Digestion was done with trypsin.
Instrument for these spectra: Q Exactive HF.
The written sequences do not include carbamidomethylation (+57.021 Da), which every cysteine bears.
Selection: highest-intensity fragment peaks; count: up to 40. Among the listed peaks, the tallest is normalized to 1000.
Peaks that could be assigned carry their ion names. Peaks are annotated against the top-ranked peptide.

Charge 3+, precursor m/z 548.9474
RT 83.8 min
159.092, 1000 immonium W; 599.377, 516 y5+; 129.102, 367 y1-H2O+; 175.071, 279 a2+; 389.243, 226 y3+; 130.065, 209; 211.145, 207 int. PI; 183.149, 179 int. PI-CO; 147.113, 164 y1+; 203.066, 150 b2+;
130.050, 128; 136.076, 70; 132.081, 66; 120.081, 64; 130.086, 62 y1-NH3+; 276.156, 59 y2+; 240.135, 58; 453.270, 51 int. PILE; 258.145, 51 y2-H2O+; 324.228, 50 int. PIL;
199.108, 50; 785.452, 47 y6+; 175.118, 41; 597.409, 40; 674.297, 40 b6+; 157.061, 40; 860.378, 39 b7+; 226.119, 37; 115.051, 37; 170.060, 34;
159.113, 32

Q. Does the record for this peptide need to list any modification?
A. Negative.

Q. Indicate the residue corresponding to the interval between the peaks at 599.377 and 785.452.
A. The observed gap, 186.075, agrees with the residue mass of tryptophan (W), 186.079.

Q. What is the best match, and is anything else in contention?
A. DSVDKEWWPILEK - 99%

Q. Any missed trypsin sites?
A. 1, on the C-terminal side of K5.

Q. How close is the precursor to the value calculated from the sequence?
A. The theoretical m/z is 548.9471, which gives an error of +0.5 ppm.

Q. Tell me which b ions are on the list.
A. b2, b6 and b7.